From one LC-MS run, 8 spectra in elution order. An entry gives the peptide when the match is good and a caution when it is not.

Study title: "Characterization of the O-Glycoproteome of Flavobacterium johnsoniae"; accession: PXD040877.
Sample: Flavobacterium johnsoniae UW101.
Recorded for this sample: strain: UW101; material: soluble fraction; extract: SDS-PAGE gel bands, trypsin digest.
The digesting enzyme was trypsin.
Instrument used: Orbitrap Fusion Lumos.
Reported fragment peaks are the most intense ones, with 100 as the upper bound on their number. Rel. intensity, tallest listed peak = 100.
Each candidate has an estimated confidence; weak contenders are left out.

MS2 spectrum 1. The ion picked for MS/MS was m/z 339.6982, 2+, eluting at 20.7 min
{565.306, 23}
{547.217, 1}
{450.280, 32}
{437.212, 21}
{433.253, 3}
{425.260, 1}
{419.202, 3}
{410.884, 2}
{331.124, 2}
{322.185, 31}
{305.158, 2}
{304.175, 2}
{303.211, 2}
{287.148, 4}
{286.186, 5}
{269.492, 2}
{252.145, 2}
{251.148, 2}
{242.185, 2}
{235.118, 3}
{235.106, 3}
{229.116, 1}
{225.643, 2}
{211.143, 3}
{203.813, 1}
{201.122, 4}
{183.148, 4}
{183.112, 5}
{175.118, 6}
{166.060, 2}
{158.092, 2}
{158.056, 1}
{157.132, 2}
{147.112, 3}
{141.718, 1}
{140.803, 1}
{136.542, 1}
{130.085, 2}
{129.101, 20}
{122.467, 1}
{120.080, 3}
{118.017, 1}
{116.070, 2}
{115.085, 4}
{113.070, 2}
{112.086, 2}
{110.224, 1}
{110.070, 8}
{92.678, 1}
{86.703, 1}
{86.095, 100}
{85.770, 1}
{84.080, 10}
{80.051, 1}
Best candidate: not identified
Precursor neutral mass: 677.382 Da

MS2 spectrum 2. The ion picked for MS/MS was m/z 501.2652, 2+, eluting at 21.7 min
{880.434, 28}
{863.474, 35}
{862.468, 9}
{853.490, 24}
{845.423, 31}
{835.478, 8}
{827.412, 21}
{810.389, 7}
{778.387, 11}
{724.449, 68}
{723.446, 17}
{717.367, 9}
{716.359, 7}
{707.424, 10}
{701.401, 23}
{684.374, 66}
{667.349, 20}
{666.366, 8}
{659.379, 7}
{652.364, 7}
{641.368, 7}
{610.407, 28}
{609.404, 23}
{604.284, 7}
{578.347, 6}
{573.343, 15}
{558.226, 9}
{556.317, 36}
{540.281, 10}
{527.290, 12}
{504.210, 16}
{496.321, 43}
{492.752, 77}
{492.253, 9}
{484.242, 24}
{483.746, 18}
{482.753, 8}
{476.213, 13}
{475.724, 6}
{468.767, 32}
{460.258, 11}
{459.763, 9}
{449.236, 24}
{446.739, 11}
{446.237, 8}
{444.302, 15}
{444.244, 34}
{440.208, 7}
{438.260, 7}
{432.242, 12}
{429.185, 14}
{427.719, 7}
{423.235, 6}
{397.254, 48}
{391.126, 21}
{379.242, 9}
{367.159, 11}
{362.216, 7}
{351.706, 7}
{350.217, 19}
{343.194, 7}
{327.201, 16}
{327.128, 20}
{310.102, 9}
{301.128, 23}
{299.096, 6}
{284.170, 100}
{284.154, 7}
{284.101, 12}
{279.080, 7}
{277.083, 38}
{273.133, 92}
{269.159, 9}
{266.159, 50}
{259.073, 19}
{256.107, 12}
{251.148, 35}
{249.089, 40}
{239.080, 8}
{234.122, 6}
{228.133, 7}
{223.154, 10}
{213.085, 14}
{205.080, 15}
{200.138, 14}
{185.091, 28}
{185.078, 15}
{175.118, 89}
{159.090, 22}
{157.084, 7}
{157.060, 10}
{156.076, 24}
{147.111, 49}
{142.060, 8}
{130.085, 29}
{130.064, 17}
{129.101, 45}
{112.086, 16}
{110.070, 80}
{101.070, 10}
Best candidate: NWQEIRR, probability 75%
Precursor neutral mass: 1000.516 Da
Peak annotations: 101.070 (imm Q), 112.086 (imm R-NH3), 159.090 (imm W), 175.118 (y1), 273.133 (a2), 284.101 (b2-NH3), 301.128 (b2), 429.185 (b3), 444.244 (y6 2+), 444.302 (y3), 492.752 (precursor-NH3 2+), 527.290 (int(QEIR)), 556.317 (y4-NH3), 558.226 (b4), 573.343 (y4), 684.374 (y5-NH3), 701.401 (y5), 810.389 (b6-NH3), 827.412 (b6)
Further peaks fit a co-eluting peptide: M[Oxidation]ENIVLHK [z=2] - 147.111 (y1), 277.083 (b2), 284.170 (y2), 391.126 (b3), 397.254 (y3), 496.321 (y4), 504.210 (b4), 609.404 (y5), 716.359 (b6), 723.446 (y6)

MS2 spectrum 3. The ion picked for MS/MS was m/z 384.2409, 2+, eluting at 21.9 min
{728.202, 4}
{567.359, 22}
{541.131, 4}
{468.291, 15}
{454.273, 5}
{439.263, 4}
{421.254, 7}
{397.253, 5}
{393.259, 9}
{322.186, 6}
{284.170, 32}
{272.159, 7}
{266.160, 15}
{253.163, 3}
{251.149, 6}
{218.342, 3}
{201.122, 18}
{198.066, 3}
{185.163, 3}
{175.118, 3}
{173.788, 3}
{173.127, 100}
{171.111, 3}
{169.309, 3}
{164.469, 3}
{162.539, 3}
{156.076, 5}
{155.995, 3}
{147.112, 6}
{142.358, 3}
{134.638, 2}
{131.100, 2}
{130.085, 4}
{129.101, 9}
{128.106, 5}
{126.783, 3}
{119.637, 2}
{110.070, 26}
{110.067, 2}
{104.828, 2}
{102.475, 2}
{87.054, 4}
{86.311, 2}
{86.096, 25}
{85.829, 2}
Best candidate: SLVAIHK, probability 90%
Molecular formula: C35H62N10O9 | Cleavages seen: 5 of 6 | Protein match: histidine kinase (Fjoh_3120, A5FF82) | Taxon: Flavobacterium johnsoniae | Precursor neutral mass: 766.467 Da | Order not fixed by the main ion series: S1-L2
Peak annotations: 86.096 (imm L/I), 110.070 (imm H), 129.101 (y1-H2O), 130.085 (y1-NH3), 147.112 (y1), 171.111 (int(VA)), 173.127 (a2), 201.122 (b2), 251.149 (int(IH)), 266.160 (y2-H2O), 284.170 (y2), 322.186 (int(AIH)), 397.253 (y3), 421.254 (int(VAIH)), 468.291 (y4), 567.359 (y5)

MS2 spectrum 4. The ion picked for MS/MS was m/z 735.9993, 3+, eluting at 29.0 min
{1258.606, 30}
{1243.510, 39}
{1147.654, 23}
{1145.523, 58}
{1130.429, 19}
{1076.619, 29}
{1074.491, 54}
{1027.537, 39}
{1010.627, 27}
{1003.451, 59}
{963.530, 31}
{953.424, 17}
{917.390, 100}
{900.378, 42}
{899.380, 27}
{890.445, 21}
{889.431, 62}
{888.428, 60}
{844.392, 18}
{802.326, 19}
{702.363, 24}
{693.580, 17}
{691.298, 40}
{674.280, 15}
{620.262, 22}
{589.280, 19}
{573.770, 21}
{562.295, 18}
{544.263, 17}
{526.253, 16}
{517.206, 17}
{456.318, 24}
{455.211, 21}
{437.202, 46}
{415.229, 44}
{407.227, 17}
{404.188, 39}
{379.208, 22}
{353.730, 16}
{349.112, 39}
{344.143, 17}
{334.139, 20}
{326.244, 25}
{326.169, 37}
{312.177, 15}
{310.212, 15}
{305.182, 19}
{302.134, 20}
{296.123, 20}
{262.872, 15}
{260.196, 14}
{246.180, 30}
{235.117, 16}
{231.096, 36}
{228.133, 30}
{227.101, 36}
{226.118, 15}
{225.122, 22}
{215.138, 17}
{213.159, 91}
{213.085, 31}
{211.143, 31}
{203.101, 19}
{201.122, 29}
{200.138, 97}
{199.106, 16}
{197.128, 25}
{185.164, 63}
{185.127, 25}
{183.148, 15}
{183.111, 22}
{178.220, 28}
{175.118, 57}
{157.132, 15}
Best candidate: no confident match
Precursor neutral mass: 2204.976 Da

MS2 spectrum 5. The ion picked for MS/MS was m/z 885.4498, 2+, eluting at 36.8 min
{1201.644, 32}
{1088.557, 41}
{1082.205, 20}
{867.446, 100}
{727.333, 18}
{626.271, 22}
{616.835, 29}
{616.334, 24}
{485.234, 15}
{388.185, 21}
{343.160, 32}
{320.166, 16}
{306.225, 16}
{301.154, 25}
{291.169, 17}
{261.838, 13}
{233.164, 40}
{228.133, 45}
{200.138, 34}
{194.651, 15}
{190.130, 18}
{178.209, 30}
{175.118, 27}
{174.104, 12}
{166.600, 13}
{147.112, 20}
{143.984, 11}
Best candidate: no reliable match
Precursor neutral mass: 1768.885 Da

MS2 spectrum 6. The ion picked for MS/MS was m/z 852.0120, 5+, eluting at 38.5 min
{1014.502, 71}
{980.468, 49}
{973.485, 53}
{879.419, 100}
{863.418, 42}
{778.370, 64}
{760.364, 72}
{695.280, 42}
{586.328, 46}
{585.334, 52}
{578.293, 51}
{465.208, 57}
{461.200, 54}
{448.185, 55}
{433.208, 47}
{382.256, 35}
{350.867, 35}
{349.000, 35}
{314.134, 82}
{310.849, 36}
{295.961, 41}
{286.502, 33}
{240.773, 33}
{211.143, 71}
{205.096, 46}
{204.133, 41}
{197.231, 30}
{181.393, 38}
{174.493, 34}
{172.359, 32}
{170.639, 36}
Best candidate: IPTDFIGFVKPLYGNEDHHNKLM[Oxidation]SNFFAQTEALM[Oxidation]NGK, probability 60%
Precursor neutral mass: 4255.024 Da
Peak annotations: 204.133 (y2), 211.143 (b2), 314.134 (int(PTD)), 433.208 (int(DFIG)), 448.185 (y4-NH3), 461.200 (int(PTDF)), 465.208 (y4), 578.293 (y5), 585.334 (y6-CH4SO), 760.364 (y7-H2O), 778.370 (y7), 879.419 (y8)

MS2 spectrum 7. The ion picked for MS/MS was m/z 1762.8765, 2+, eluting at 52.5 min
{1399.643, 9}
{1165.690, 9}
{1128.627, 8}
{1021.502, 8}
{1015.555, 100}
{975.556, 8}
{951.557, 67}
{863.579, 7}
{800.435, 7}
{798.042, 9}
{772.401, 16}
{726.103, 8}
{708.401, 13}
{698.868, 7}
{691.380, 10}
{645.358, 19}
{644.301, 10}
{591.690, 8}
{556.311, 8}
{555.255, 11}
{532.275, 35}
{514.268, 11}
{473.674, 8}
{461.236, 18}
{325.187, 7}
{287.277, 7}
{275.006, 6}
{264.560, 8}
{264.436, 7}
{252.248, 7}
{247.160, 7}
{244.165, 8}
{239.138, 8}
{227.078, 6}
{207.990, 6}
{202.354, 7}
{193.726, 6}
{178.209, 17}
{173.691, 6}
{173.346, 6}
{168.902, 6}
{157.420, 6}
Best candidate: no reliable match
Precursor neutral mass: 3523.738 Da

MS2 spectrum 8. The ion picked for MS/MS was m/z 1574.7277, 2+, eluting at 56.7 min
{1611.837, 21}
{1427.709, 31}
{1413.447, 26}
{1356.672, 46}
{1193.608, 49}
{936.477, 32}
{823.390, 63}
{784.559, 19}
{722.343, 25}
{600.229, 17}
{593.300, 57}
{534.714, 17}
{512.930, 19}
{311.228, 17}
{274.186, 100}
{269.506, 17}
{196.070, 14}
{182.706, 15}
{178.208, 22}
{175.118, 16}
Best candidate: none found
Precursor neutral mass: 3147.441 Da